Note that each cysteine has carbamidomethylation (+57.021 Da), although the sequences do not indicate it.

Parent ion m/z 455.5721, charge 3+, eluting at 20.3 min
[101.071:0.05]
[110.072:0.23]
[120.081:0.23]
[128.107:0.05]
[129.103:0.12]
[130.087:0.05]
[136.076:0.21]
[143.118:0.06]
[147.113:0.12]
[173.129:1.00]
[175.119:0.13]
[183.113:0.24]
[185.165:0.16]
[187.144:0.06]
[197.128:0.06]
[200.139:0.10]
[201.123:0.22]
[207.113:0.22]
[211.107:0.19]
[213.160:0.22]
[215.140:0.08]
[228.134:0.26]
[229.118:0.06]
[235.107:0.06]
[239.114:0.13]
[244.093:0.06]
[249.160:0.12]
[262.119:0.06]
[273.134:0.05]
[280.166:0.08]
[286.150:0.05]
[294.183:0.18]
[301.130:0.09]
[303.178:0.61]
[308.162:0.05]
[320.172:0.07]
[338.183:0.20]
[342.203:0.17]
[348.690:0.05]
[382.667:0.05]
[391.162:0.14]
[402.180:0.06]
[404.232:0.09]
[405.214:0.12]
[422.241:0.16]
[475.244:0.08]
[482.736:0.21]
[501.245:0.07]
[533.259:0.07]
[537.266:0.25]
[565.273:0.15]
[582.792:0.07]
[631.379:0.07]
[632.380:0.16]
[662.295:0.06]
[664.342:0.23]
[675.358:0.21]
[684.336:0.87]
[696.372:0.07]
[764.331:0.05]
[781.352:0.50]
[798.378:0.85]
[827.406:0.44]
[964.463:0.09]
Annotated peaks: [(175.119, "y1 +R"), (303.178, "y2 +Q"), (565.273, "y4 +FD"), (664.342, "y5 +V"), (827.406, "y6 +Y"), (964.463, "y7 +H"), (482.736, "y7²⁺"), (533.259, "y8²⁺ +T"), (582.792, "y9²⁺ +V"), (201.123, "b2 +SL"), (286.150, "y2-NH3"), (183.113, "b2-H2O"), (173.129, "a2"), (320.172, "int(VTH-H2O)"), (338.183, "int(VTH)"), (391.162, "int(FDQ)"), (402.180, "int(THY)"), (501.245, "int(VTHY)"), (101.071, "Imm-Q"), (110.072, "Imm-H"), (120.081, "Imm-F"), (136.076, "Imm-Y")]
Interpretation: SLVTHYVFDQR
P(correct): 99%
Could also be: none
Modified residues: none
Theoretical neutral mass: 1363.6884 Da
Matched intensity: 42%
Bonds covered: 8 of 10
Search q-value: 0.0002
Protein: Chemotaxis protein CheY, putative (VC_1316, Q9KSE1)
Residues: 127-137
Taxon: Vibrio cholerae
Probable co-eluting peptide: LNFDQFK, 2+, precursor 456.23. Ions: y1 147.113, b2 228.134, y2 294.183, y3 422.241, y4 537.266, y5 684.336, y6 798.378

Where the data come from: The analysed material came from Vibrio cholerae O1 biovar El Tor str. N16961. Membrane fractions of Vibrio cholerae wild type, a glpG deletion mutant and an rssP insertion mutant were compared by label-free proteomics. The aim was to find proteins that need the rhomboid proteases GlpG or RssP for membrane localization. The sample: strain: N16961; material: membrane fraction; fraction: gel band 10. Protein cleavage by trypsin. Instrument of acquisition: Orbitrap Fusion Lumos.